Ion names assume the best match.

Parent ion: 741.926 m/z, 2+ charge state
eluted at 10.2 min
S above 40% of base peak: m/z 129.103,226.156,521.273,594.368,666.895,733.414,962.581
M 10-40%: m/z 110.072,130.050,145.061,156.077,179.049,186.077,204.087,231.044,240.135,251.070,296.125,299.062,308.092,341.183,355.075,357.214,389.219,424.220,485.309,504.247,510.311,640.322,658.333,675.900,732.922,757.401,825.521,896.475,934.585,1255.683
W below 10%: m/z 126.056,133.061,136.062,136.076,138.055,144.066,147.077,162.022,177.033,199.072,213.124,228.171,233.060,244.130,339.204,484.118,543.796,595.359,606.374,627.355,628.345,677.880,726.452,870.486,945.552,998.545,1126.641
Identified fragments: 110.072 (imm. H) | 133.061 (y1) | 136.076 (imm. Y) | 226.156 (int PK) | 228.171 (b2) | 296.125 (y2) | 339.204 (b3-H2O) | 357.214 (b3) | 389.219 (int PKY) | 424.220 (y3) | 485.309 (b4) | 504.247 (y4-NH3) | 521.273 (y4) | 594.368 (b10(2+)) | 595.359 (b5-H2O) | 628.345 (y10(2+)) | 658.333 (y5) | 666.895 (b11-H2O(2+)) | 675.900 (b11(2+)) | 677.880 (y11(2+)) | 726.452 (b6) | 732.922 (p-H2O(2+)) | 733.414 (p-NH3(2+)) | 757.401 (y6) | 825.521 (b7) | 870.486 (y7) | 934.585 (a8) | 945.552 (b8-NH3) | 962.581 (b8) | 998.545 (y8) | 1126.641 (y9) | 1255.683 (y10)
Top hit: KVEKQIVHPKYN [very strong]
Intensity explained: 59%; Cleavages seen: 11 of 11; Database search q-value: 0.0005; Protein: Mast cell protease 4 (Mcpt4, P21812); Protein positions: 91-102; Species: Mus musculus; Precursor neutral mass: 1481.837 Da; Order not fixed by the main ion series: none

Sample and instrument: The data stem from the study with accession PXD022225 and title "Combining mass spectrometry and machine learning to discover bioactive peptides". The sample was sourced from Mus musculus. Which protease was used? None; the peptides were measured undigested. Acquired with HCD fragmentation.